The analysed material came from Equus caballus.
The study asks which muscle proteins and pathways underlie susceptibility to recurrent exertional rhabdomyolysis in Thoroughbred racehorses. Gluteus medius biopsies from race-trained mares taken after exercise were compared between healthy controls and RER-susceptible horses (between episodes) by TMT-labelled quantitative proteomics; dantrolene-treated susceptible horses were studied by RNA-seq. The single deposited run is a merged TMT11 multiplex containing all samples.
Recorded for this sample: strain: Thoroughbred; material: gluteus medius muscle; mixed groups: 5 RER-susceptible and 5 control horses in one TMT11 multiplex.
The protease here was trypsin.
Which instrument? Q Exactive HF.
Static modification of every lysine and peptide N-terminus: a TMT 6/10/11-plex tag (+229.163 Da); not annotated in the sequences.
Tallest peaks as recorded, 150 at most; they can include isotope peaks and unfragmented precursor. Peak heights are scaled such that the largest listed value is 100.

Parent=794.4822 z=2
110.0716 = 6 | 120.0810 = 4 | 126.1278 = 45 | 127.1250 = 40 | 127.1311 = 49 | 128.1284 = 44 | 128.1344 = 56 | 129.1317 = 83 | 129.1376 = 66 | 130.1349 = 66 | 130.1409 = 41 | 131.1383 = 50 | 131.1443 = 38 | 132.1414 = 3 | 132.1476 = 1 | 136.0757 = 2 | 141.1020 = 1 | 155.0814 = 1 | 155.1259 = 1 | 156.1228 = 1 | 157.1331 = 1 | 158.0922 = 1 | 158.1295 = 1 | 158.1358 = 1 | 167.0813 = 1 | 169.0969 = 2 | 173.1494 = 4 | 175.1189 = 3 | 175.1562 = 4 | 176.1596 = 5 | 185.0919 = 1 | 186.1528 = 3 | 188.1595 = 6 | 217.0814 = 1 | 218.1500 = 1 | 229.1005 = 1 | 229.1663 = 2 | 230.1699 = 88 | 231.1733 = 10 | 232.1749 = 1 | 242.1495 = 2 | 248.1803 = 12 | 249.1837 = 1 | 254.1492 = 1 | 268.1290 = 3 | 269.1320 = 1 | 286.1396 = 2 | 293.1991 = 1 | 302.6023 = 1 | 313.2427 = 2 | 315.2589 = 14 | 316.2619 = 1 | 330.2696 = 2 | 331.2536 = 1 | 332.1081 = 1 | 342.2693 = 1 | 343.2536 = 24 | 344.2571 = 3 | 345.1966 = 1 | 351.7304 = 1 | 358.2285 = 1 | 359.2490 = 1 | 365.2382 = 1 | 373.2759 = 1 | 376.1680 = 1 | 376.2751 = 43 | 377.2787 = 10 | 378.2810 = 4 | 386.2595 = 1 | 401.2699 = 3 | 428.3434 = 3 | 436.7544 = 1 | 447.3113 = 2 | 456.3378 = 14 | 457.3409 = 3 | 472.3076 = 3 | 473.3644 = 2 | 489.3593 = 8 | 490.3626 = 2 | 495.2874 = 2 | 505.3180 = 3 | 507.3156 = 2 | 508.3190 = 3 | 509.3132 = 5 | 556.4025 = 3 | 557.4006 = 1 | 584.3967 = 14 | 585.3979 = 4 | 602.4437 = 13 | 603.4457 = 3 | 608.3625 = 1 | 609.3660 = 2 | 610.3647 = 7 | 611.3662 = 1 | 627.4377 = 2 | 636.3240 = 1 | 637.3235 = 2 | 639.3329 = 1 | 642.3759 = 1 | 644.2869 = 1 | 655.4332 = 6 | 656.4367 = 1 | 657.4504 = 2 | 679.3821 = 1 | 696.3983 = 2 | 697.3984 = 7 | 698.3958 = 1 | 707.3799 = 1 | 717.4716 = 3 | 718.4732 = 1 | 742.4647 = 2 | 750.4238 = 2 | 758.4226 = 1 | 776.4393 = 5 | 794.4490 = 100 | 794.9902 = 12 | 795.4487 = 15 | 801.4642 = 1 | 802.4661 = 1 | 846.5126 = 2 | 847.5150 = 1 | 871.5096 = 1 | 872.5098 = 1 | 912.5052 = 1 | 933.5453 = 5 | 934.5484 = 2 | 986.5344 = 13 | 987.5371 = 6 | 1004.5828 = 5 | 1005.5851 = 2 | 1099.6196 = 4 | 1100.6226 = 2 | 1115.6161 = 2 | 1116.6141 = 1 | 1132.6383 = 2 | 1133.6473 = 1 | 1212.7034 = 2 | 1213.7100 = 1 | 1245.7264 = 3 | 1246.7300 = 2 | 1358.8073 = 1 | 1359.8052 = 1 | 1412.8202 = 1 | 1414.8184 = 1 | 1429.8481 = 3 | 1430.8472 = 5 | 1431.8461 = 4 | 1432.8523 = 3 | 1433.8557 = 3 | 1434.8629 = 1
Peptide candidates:
- LLQASEDLLK [confident]
Calculated monoisotopic mass: 1586.9649 Da
Intensity explained: 75%
Bond coverage: 9 of 9
Organism: Equus caballus
Explained peaks:
- reporter ion, 126.1278
- reporter ion, 127.1250
- reporter ion, 127.1311
- reporter ion, 128.1284
- reporter ion, 128.1344
- reporter ion, 129.1317
- reporter ion, 129.1376
- reporter ion, 130.1349
- reporter ion, 130.1409
- reporter ion, 131.1383
- reporter ion, 131.1443
- reporter ion isotope, 132.1414
- reporter ion isotope, 132.1476
- int SE, 217.0814
- intact tag, 230.1699
- intact tag isotope, 231.1733
- intact tag 2nd isotope, 232.1749
- int LQ, 242.1495
- a1+, 315.2589
- a1+ isotope, 316.2619
- int SED, 332.1081
- b1+, 343.2536
- b1+ isotope, 344.2571
- y1-NH3+, 359.2490
- y1+, 376.2751
- y1+ isotope, 377.2787
- y1+ 2nd isotope, 378.2810
- a2+, 428.3434
- b2+, 456.3378
- b2+ isotope, 457.3409
- y2+, 489.3593
- y2+ isotope, 490.3626
- a3+, 556.4025
- a3+ isotope, 557.4006
- b3+, 584.3967
- b3+ isotope, 585.3979
- y3+, 602.4437
- y3+ isotope, 603.4457
- a4+, 627.4377
- b4+, 655.4332
- b4+ isotope, 656.4367
- y4+, 717.4716
- y4+ isotope, 718.4732
- b5+, 742.4647
- y5+, 846.5126
- y5+ isotope, 847.5150
- b6+, 871.5096
- b6+ isotope, 872.5098
- y6+, 933.5453
- y6+ isotope, 934.5484
- b7+, 986.5344
- b7+ isotope, 987.5371
- y7+, 1004.5828
- y7+ isotope, 1005.5851
- b8+, 1099.6196
- b8+ isotope, 1100.6226
- y8-NH3+, 1115.6161
- y8-NH3+ isotope, 1116.6141
- y8+, 1132.6383
- y8+ isotope, 1133.6473
- b9+, 1212.7034
- b9+ isotope, 1213.7100
- y9+, 1245.7264
- y9+ isotope, 1246.7300